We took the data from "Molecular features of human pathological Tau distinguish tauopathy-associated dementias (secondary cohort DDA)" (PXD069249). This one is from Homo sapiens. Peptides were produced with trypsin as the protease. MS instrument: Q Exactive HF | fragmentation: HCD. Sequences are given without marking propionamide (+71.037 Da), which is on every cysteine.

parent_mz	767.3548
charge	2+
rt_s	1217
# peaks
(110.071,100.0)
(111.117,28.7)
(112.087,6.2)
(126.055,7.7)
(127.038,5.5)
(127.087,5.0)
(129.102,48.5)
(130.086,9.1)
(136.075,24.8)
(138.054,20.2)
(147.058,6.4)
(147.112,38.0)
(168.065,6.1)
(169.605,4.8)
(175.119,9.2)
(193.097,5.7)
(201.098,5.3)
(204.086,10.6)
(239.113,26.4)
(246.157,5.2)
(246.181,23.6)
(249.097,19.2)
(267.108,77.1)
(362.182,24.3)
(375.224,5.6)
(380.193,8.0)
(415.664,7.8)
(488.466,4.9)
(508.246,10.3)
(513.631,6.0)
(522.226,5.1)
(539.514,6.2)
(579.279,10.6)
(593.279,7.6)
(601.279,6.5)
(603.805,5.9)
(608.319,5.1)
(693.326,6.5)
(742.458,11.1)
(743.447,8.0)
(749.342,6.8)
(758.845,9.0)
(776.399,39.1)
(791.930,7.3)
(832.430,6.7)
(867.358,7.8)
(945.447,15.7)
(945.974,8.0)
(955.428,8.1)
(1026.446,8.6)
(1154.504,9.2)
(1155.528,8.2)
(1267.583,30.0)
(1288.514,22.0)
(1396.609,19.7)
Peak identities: 110.071 Imm-H, 129.102 y1-H2O, 130.086 y1-NH3, 136.075 Imm-Y, 147.112 y1, 239.113 a2, 246.181 y2, 249.097 b2-H2O, 267.108 b2, 362.182 b3-H2O, 375.224 y3, 380.193 b3, 508.246 b4, 579.279 b5, 693.326 b6, 758.845 p-NH3²⁺, 867.358 b7, 955.428 y7, 1026.446 y8, 1154.504 y9, 1267.583 y10, 1288.514 b10, 1396.609 y11
Plausible peptides:
  HELQANCYEEVK, probability 0.99
Molecular formula: C65H100N18O23S | Protein: Cofilin-1 (CFL1, P23528) | Position in protein: 133-144 | Protein's organism: Homo sapiens | Measured neutral mass: 1532.695 Da | Stretches of unproven order: Y8-E9